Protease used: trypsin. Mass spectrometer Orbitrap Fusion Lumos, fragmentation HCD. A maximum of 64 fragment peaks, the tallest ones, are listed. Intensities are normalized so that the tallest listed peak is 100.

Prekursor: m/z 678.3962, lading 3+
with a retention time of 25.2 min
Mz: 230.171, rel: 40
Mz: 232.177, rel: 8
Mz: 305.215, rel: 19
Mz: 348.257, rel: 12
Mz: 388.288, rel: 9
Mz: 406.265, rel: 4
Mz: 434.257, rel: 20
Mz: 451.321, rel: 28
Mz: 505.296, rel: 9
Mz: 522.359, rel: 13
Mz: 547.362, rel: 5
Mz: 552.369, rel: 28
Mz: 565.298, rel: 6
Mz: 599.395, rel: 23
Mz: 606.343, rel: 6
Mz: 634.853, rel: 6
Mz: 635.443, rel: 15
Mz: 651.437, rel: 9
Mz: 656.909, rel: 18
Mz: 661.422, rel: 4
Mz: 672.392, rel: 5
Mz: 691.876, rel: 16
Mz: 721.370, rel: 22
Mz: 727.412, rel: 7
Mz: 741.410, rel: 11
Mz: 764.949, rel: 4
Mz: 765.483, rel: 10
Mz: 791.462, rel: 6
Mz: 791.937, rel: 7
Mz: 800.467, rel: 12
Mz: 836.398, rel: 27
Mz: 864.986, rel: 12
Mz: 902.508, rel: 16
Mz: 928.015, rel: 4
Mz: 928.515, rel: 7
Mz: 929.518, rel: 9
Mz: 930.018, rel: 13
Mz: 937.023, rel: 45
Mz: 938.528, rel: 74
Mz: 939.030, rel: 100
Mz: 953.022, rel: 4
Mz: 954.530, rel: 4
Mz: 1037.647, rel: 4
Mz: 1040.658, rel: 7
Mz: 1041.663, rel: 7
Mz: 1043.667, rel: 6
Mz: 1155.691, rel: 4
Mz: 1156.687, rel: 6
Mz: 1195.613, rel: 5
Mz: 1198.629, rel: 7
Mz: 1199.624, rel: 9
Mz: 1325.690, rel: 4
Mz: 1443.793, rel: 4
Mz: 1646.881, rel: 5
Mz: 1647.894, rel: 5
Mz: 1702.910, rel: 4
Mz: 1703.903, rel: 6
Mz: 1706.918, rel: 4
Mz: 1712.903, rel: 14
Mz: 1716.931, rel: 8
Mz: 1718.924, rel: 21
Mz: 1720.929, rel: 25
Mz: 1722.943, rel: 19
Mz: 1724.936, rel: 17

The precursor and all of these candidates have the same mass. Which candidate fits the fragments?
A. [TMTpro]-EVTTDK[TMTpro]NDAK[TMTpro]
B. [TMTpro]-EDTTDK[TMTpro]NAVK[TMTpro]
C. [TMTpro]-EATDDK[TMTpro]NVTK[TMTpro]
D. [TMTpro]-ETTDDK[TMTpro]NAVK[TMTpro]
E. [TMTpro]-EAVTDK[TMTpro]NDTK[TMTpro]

C, [TMTpro]-EATDDK[TMTpro]NVTK[TMTpro].

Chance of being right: 99%
Peak assignments:
451.321: y1
552.369: y2
651.437: y3
765.483: y4
599.395: y5^2
656.909: y6^2
764.949: y8^2
800.467: y9^2
434.257: b1
505.296: b2
606.343: b3
721.370: b4
836.398: b5
634.853: b6^2
691.876: b7^2
741.410: b8^2
791.937: b9^2
791.462: y9-18^2
406.265: a1
672.392: p-18^3
305.215: tag ion